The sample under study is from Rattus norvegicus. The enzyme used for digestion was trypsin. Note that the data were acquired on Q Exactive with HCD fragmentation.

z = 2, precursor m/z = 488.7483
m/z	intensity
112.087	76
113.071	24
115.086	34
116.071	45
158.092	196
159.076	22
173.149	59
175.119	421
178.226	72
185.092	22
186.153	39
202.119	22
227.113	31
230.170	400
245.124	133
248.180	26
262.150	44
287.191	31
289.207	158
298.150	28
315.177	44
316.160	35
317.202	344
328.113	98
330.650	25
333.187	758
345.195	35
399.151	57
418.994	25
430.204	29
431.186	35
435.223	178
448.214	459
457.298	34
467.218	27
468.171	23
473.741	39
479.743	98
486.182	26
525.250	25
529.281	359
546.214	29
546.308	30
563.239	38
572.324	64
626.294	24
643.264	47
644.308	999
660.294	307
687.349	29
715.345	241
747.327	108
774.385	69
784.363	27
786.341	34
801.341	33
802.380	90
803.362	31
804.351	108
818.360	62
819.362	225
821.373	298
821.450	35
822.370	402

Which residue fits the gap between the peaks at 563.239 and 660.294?
The observed gap, 97.055, agrees with the residue mass of proline (P), 97.053.

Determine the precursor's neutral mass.
Neutral mass: 975.482 Da; formula: (m/z − 1.00728) × 2.

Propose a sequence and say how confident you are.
{"(+229.16)-SPDDASR": "99%"}

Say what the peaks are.
112.087 is immonium R-NH3, 158.092 is y1-NH3, 159.076 is internal-AS, 175.119 is y1, 230.170 is intact tag, 245.124 is y2-NH3, 262.150 is y2, 289.207 is a1, 315.177 is y3-H2O, 316.160 is y3-NH3, 317.202 is b1, 328.113 is internal-PDD, 330.650 is y6++, 333.187 is y3, 399.151 is internal-PDDA, 430.204 is y4-H2O, 431.186 is y4-NH3, 448.214 is y4, 479.743 is parent-H2O++, 486.182 is internal-PDDAS, 529.281 is b3, 546.214 is y5-NH3, 563.239 is y5, 626.294 is b4-H2O, 643.264 is y6-NH3, 644.308 is b4, 660.294 is y6, 687.349 is a5, 715.345 is b5, 774.385 is a6, 784.363 is b6-H2O, 802.380 is b6

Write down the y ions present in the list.
y1, y2, y3, y4, y5 and y6.